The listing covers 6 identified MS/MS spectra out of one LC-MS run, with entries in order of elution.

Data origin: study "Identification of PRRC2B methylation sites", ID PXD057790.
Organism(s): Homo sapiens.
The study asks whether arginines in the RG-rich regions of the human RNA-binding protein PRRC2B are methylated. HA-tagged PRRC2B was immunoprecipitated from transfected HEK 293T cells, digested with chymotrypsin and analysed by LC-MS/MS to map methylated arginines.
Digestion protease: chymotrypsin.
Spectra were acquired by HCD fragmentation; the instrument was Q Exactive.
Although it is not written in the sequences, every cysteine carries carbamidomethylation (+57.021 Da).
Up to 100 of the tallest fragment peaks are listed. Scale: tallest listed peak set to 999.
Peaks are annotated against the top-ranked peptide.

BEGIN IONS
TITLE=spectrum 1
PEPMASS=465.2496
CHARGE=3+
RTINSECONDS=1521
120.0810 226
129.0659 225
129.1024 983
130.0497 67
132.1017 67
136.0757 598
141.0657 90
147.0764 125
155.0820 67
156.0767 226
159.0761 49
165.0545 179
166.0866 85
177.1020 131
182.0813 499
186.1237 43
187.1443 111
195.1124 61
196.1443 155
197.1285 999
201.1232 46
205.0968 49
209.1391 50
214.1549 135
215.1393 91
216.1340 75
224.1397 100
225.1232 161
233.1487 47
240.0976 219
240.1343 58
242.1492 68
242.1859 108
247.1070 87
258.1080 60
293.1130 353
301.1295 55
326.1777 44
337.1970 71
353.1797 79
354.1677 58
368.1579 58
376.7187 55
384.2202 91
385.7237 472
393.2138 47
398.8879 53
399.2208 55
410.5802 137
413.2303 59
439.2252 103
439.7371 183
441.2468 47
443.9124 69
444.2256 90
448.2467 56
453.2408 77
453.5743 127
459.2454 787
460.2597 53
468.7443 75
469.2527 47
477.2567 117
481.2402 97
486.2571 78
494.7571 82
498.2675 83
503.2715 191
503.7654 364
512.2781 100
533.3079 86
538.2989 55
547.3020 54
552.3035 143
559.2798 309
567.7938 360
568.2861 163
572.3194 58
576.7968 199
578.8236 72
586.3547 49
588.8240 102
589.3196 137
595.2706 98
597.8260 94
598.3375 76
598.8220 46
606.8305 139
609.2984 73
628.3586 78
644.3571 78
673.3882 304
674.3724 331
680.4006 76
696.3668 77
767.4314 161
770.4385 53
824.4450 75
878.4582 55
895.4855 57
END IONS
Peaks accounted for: 182.0813 is y(1) +Y | 439.2252 is y(3) +KE | 552.3035 is y(4) +L | 680.4006 is y(5) +K | 767.4314 is y(6) +S | 384.2202 is y(6)^2 | 895.4855 is y(7) +Q | 448.2467 is y(7)^2 | 512.2781 is y(8)^2 +Q | 576.7968 is y(9)^2 +E | 242.1492 is b(2) +QL | 606.8305 is b(10)^2 | 293.1130 is y(2)-18 | 878.4582 is y(7)-17 | 439.7371 is y(7)-17^2 | 503.2715 is y(8)-18^2 | 503.7654 is y(8)-17^2 | 567.7938 is y(9)-18^2 | 568.2861 is y(9)-17^2 | 224.1397 is b(2)-18 | 225.1232 is b(2)-17 | 353.1797 is b(3)-18 | 354.1677 is b(3)-17 | 481.2402 is b(4)-18 | 609.2984 is b(5)-18 | 469.2527 is b(8)-18^2 | 533.3079 is b(9)-18^2 | 597.8260 is b(10)-18^2 | 214.1549 is a(2) | 459.2454 is precursor-18^3 | 136.0757 is imm(Y)
Top candidate: QLEQQSKLKEY [99%]
Modified residues: none; Calculated mass: 1392.7249 Da; Cleavages seen: 8 of 10; Measured neutral mass: 1392.727 Da; Order taken from the database: Q1-L2, K9-E10

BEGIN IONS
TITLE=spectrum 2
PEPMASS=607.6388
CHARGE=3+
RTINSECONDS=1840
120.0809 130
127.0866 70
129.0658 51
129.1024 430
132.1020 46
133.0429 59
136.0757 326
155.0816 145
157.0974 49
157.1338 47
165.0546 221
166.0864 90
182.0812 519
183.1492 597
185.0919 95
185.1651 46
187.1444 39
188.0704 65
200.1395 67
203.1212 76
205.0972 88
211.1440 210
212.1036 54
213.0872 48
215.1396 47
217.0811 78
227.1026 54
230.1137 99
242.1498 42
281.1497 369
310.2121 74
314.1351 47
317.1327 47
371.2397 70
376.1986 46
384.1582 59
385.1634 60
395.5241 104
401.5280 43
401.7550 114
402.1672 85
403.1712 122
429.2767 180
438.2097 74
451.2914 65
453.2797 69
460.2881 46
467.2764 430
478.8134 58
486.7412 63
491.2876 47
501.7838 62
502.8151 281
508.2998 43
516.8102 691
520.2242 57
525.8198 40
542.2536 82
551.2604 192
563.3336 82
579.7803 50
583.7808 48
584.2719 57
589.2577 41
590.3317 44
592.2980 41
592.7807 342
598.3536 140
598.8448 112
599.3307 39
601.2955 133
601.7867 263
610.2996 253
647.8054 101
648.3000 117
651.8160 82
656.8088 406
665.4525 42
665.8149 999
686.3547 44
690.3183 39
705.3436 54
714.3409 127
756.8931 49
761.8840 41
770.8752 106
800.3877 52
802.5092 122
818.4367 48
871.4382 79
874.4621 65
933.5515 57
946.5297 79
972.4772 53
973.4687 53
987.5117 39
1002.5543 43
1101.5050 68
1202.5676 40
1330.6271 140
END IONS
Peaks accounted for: 182.0812 is y(1) +Y | 281.1497 is y(2) +V | 491.2876 is y(4) +PI | 800.3877 is b(6) | 871.4382 is b(7) +A | 972.4772 is b(8) +T | 486.7412 is b(8)^2 | 1101.5050 is b(9) +E | 551.2604 is b(9)^2 | 1202.5676 is b(10) +T | 601.7867 is b(10)^2 | 1330.6271 is b(11) +Q | 665.8149 is b(11)^2 | 714.3409 is b(12)^2 +P | 770.8752 is b(13)^2 +I | 542.2536 is b(9)-18^2 | 592.7807 is b(10)-18^2 | 656.8088 is b(11)-18^2 | 705.3436 is b(12)-18^2 | 761.8840 is b(13)-18^2 | 310.2121 is int. PIV | 136.0757 is imm(Y)
Top candidate: RKEEEQATETQPIVY [98%]
Modified residues: none; Calculated mass: 1819.8952 Da; Cleavages seen: 9 of 14; From protein: Clathrin heavy chain 1 (CLTC, Q00610); Measured neutral mass: 1819.895 Da; Order taken from the database: R1-Q6

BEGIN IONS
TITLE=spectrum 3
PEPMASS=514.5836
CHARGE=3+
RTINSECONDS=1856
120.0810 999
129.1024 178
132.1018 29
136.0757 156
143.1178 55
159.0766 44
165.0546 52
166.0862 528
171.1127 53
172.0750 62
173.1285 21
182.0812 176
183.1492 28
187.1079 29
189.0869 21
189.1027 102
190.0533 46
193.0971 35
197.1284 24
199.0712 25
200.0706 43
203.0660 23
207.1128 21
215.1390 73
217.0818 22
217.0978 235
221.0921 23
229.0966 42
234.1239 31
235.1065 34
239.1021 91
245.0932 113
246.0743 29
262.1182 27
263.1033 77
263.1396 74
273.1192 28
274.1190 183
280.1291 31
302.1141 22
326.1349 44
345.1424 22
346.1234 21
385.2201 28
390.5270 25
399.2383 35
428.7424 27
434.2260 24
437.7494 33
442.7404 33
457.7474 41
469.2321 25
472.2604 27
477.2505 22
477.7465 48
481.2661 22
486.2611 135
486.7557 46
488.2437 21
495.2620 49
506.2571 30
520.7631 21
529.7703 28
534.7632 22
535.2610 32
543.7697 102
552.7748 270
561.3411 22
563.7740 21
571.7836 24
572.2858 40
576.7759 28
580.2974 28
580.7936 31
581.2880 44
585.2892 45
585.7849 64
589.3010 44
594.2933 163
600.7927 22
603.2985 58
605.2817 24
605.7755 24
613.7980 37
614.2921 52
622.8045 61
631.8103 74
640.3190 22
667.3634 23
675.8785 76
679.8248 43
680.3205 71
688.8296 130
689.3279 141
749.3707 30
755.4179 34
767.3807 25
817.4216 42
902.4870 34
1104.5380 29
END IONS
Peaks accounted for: 166.0862 is y(1) +F | 280.1291 is y(2) +N | 399.2383 is b(3) +ELR | 755.4179 is b(6) +KNN | 902.4870 is b(7) +F | 495.2620 is b(8)^2 +S | 1104.5380 is b(9) +D | 552.7748 is b(9)^2 | 603.2985 is b(10)^2 +T | 631.8103 is b(11)^2 +G | 688.8296 is b(12)^2 +N | 262.1182 is y(2)-18 | 263.1033 is y(2)-17 | 442.7404 is b(7)-18^2 | 486.2611 is b(8)-18^2 | 543.7697 is b(9)-18^2 | 594.2933 is b(10)-18^2 | 622.8045 is b(11)-18^2 | 679.8248 is b(12)-18^2 | 680.3205 is b(12)-17^2 | 215.1390 is a(2) | 159.0766 is int. TG | 189.0869 is int. DT-28 | 199.0712 is int. DT-18 | 203.0660 is int. SD | 207.1128 is int. FS-28 | 217.0818 is int. DT | 217.0978 is int. FS-18 | 235.1065 is int. FS | 273.1192 is int. TGN | 120.0810 is imm(F) | 689.3279 is b(12)^2 13C
Top candidate: ELRKNNFSDTGNF [99%]
Modified residues: none; Calculated mass: 1540.7270 Da; Cleavages seen: 8 of 12; From protein: Large ribosomal subunit protein uL5 (RPL11, P62913); Measured neutral mass: 1540.729 Da; Order taken from the database: E1-R3, K4-N6

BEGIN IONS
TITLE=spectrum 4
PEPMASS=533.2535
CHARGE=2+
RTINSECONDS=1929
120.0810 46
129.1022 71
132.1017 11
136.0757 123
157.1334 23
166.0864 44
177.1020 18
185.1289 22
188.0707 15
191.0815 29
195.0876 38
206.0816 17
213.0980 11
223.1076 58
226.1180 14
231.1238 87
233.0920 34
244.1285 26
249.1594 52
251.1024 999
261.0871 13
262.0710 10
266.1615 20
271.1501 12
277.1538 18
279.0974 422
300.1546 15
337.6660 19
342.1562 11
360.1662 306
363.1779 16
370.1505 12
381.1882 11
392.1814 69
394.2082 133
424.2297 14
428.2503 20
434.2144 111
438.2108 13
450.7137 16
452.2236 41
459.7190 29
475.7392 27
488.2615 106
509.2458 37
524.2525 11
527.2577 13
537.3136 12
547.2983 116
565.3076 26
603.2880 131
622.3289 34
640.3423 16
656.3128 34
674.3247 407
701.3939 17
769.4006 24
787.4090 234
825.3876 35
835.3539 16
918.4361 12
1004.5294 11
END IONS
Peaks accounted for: 166.0864 is y(1) +F | 223.1076 is y(2) +G | 360.1662 is y(3) +H | 488.2615 is y(4) +K | 603.2880 is y(5) +D | 674.3247 is y(6) +A | 337.6660 is y(6)^2 | 787.4090 is y(7) +L | 394.2082 is y(7)^2 | 475.7392 is y(8)^2 +Y | 279.0974 is b(2) +DY | 392.1814 is b(3) +L | 450.7137 is b(8)^2 | 342.1562 is y(3)-18 | 656.3128 is y(6)-18 | 769.4006 is y(7)-18 | 261.0871 is b(2)-18 | 825.3876 is b(7)-18 | 251.1024 is a(2) | 524.2525 is precursor-18^2 | 157.1334 is int. LA-28 | 185.1289 is int. LA | 195.0876 is int. HG | 244.1285 is int. DK | 249.1594 is int. YL-28 | 266.1615 is int. KH | 277.1538 is int. YL | 300.1546 is int. LAD | 381.1882 is int. DKH | 428.2503 is int. LADK | 438.2108 is int. DKHG | 452.2236 is int. ADKH | 120.0810 is imm(F) | 136.0757 is imm(Y)
Top candidate: DYLADKHGF [99%]
Modified residues: none; Calculated mass: 1064.4927 Da; Cleavages seen: 8 of 8; From protein: Eukaryotic translation initiation factor 3 subunit E (EIF3E, P60228); Measured neutral mass: 1064.492 Da; Order taken from the database: none

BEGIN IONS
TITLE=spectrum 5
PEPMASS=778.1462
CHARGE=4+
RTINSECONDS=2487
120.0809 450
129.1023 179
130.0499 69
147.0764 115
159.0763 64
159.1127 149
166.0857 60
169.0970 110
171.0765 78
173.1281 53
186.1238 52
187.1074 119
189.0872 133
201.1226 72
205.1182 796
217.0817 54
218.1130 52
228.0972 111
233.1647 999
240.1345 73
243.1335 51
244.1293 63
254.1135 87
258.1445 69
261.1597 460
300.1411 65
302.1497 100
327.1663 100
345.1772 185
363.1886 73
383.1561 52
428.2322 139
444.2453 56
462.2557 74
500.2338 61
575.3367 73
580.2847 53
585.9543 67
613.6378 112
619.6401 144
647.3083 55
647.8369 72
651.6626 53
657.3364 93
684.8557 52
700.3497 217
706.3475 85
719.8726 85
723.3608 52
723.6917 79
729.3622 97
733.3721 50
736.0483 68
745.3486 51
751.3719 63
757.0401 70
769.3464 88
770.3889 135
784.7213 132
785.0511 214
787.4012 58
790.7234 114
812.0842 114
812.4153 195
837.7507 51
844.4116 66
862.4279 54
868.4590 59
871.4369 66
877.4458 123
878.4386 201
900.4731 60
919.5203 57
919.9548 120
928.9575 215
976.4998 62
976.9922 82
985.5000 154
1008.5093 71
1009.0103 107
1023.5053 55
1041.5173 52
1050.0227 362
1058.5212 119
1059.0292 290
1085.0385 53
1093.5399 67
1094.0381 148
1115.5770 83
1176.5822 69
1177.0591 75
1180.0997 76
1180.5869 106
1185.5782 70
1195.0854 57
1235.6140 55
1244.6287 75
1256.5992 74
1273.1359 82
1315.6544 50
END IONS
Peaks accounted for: 205.1182 is y(2) +SV | 363.1886 is y(4) +GT | 462.2557 is y(5) +V | 751.3719 is y(8) +STT | 976.9922 is y(19)^2 | 261.1597 is b(2) +LF | 900.4731 is b(16)^2 | 1008.5093 is b(18)^2 +TD | 1059.0292 is b(19)^2 +T | 706.3475 is b(19)^3 | 1115.5770 is b(20)^2 +L | 1180.0997 is b(21)^2 +E | 187.1074 is y(2)-18 | 345.1772 is y(4)-18 | 444.2453 is y(5)-18 | 733.3721 is y(8)-18 | 862.4279 is y(9)-18 | 1050.0227 is b(19)-18^2 | 1315.6544 is b(24)-18^2 | 233.1647 is a(2) | 240.1345 is int. TVG-18 | 258.1445 is int. TVG | 428.2322 is int. PAMK | 120.0809 is imm(F) | 1009.0103 is b(18)^2 13C
Top candidate: LFPAMKPEDKKENVATTDTLESTTVGTSV [90%]
Modified residues: none; Calculated mass: 3108.5537 Da; Cleavages seen: 10 of 28; From protein: Lysine--tRNA ligase (KARS1, Q15046); Measured neutral mass: 3108.556 Da; Order taken from the database: L1-F2, P3-K10, K11-T16, T17-D18, S22-T24, G26-T27, S28-V29

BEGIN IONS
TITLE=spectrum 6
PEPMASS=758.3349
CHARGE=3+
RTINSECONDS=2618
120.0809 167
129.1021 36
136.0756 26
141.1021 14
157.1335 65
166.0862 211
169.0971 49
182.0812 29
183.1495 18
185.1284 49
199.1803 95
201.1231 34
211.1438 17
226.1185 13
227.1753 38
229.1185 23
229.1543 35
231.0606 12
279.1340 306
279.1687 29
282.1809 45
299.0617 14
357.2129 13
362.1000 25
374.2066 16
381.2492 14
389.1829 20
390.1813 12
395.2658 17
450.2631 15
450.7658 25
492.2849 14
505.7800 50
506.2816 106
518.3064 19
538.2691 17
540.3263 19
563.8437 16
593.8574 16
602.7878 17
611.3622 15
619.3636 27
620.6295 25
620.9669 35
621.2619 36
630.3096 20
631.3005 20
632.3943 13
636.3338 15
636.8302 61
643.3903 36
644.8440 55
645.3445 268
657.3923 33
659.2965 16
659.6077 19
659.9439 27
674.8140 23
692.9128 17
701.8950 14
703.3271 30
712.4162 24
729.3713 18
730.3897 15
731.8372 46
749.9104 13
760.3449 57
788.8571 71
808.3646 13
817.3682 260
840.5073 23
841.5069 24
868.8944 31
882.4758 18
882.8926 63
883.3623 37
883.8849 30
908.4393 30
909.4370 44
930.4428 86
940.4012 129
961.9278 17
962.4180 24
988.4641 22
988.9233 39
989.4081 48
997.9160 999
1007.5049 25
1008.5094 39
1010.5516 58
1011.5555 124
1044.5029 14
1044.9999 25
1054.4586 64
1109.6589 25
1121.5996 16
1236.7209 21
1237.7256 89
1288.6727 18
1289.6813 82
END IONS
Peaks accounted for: 166.0862 is y(1) +F | 279.1687 is y(2) +I | 621.2619 is b(5) | 538.2691 is b(9)^2 | 602.7878 is b(10)^2 +E | 631.3005 is b(11)^2 +G | 674.8140 is b(12)^2 +S | 703.3271 is b(13)^2 +G | 731.8372 is b(14)^2 +G | 760.3449 is b(15)^2 +G | 788.8571 is b(16)^2 +G | 817.3682 is b(17)^2 +G | 882.8926 is b(18)^2 +M | 940.4012 is b(19)^2 +D | 997.9160 is b(20)^2 +D | 1054.4586 is b(21)^2 +I | 808.3646 is b(17)-18^2 | 989.4081 is b(20)-17^2 | 201.1231 is int. DI-28 | 229.1185 is int. DI | 231.0606 is int. DD | 362.1000 is int. MDD | 120.0809 is imm(F) | 136.0756 is imm(Y)
Top candidate: DRYGEQGLREGSGGGGGMDDIF [99%]
Modified residues: none; Calculated mass: 2271.9815 Da; Cleavages seen: 14 of 21; From protein: DnaJ homolog subfamily A member 2 (DNAJA2, O60884); Measured neutral mass: 2271.983 Da; Order taken from the database: D1-E5, Q6-R9